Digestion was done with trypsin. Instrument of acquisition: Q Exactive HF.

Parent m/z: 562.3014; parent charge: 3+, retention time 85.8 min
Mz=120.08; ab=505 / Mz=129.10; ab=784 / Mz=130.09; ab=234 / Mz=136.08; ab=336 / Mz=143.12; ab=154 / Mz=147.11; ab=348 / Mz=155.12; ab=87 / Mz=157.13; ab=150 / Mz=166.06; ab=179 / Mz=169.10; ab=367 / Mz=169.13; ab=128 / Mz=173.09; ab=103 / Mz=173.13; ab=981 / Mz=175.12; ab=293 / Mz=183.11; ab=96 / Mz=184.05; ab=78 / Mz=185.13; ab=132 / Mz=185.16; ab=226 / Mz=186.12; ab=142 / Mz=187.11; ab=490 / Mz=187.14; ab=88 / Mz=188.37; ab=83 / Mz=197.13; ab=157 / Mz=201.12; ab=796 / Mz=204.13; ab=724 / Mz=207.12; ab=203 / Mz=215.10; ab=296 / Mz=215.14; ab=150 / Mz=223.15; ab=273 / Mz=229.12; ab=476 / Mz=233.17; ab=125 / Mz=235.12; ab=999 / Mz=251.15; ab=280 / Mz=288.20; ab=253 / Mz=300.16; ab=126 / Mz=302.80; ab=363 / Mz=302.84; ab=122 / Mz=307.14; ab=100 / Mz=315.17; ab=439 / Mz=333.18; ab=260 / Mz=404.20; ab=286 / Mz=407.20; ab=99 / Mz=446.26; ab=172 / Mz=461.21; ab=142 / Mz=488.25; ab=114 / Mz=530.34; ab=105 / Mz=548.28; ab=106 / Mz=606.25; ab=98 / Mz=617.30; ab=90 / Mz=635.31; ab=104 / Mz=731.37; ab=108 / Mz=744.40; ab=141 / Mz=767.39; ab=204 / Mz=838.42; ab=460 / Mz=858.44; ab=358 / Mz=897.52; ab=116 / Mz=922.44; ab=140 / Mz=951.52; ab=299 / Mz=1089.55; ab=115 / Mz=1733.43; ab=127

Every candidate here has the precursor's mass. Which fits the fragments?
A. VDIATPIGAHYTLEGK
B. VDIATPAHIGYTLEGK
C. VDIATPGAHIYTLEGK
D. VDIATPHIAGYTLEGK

D. The b and y ions that match come to 6 for A, 6 for B, 5 for C and 8 for D.

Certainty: firm, 99%
What each peak is: y(1)-H2O at 129.10 | y(1)-NH3 at 130.09 | Y immonium at 136.08 | y(1) at 147.11 | y(2)-H2O at 186.12 | a(2) at 187.11 | y(2) at 204.13 | b(2) at 215.10 | int. DIA at 300.16 | y(3)-H2O at 315.17 | y(3) at 333.18 | y(4) at 446.26 | y(7) at 767.39 | y(8) at 838.42 | y(9) at 951.52